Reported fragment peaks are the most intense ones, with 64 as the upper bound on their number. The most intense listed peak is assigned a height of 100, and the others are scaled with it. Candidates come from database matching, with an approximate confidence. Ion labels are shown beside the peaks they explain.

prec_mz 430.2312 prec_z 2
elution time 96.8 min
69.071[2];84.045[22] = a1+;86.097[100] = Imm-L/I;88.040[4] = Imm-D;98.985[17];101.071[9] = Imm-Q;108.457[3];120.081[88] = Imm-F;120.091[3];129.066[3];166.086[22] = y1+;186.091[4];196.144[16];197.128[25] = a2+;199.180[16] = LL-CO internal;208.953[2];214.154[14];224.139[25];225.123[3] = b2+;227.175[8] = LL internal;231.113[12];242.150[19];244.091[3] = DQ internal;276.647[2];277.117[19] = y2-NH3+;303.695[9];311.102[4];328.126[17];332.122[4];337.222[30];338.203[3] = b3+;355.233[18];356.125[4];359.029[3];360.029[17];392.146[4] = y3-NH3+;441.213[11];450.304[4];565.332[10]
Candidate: (-17.03)-QLLIDQF (0.85)
Modifications: cyclisation to pyroglutamate on the N-terminus | Calculated monoisotopic mass: 858.4487 Da | Error: -1.0 ppm | Backbone bonds with an ion: 3 of 6 | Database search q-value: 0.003 | Protein match: Aldehyde-alcohol dehydrogenase (adhE, A0AAX1K2M4) | Observed mass: 858.448 Da

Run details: Organism: Streptococcus mutans serotype C. Recorded for this sample: material: cytoplasmic membrane; medium: Terleckyj defined medium; genotype: sfp deletion. The digesting enzyme was trypsin. The instrument was Q Exactive HF.